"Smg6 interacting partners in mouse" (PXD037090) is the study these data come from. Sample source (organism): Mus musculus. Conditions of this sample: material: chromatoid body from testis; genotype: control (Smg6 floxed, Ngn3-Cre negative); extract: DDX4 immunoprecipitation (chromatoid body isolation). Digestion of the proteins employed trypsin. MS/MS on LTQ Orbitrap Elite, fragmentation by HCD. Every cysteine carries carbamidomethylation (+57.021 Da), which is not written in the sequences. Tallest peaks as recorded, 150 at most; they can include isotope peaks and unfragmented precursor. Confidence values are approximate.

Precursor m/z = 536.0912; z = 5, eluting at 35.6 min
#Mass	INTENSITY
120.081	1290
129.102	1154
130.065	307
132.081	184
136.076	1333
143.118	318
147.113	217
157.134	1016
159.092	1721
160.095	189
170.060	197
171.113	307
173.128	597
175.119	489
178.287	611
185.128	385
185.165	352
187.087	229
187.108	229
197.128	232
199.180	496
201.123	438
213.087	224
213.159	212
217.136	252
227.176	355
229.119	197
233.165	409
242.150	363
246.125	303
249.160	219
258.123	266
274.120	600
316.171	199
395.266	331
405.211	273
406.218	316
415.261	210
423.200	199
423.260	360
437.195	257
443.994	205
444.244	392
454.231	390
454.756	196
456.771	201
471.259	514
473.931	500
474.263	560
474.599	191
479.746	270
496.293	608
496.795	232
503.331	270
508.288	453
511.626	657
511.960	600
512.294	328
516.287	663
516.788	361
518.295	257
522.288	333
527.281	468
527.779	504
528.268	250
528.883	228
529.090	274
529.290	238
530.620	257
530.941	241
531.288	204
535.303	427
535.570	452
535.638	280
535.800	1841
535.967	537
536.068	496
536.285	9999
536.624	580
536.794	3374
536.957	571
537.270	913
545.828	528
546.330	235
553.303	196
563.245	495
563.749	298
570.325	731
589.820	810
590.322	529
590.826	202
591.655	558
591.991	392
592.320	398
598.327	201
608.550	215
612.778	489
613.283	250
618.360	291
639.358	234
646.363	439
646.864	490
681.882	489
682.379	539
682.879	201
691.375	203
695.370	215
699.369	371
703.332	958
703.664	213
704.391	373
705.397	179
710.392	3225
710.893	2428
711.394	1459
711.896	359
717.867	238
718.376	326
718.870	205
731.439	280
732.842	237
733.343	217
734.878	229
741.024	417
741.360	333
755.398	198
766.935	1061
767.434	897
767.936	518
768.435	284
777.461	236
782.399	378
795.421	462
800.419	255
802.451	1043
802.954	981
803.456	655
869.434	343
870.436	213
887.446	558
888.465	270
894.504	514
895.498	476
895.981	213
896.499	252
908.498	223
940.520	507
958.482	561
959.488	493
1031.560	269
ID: KIDNVETSWALGAIFHYIDSLKR [very strong, 99%]
Theoretical neutral mass: 2675.4071 Da | Precursor mass error: +4.7 ppm | Intensity explained: 45% | Cleavages seen: 17 of 22 | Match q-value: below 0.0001 | Protein: Ectonucleoside triphosphate diphosphohydrolase 6 (Entpd6, Q3U0P5) | Position in protein: 427-449 | Protein's organism: Mus musculus | Stretches of unproven order: K1-N4, S20-K22
Peak annotations:
120.081 → F immonium
136.076 → Y immonium
143.118 → internal-LG-CO
157.134 → internal-AL-CO
159.092 → W immonium
160.095 → W immonium isotope
171.113 → internal-LG
173.128 → internal-SL-CO
175.119 → y1+
185.128 → internal-AL
201.123 → internal-SL
229.119 → internal-ID
242.150 → internal-ALG
246.125 → internal-SW-CO
258.123 → internal-WA
274.120 → internal-SW
444.244 → internal-DSLK
454.231 → b4-NH3+
471.259 → b4+
473.931 → y12+++
474.263 → y12+++ isotope
474.599 → y12+++ 2nd isotope
503.331 → y4+
511.626 → y13+++
511.960 → y13+++ isotope
512.294 → y13+++ 2nd isotope
516.287 → y8++
516.788 → y8++ isotope
528.268 → b9-H2O++
553.303 → b5-NH3+
570.325 → b5+
589.820 → y9++
590.322 → y9++ isotope
590.826 → y9++ 2nd isotope
618.360 → y5+
646.363 → y10++
646.864 → y10++ isotope
681.882 → y11++
682.379 → y11++ isotope
682.879 → y11++ 2nd isotope
699.369 → b6+
710.392 → y12++
710.893 → y12++ isotope
711.394 → y12++ 2nd isotope
711.896 → y12++ 3rd isotope
731.439 → y6+
766.935 → y13++
767.434 → y13++ isotope
767.936 → y13++ 2nd isotope
768.435 → y13++ 3rd isotope
782.399 → b7-H2O+
800.419 → b7+
802.451 → y14++
802.954 → y14++ isotope
803.456 → y14++ 2nd isotope
869.434 → b8-H2O+
870.436 → b8-H2O+ isotope
887.446 → b8+
894.504 → y7+
1031.560 → y8+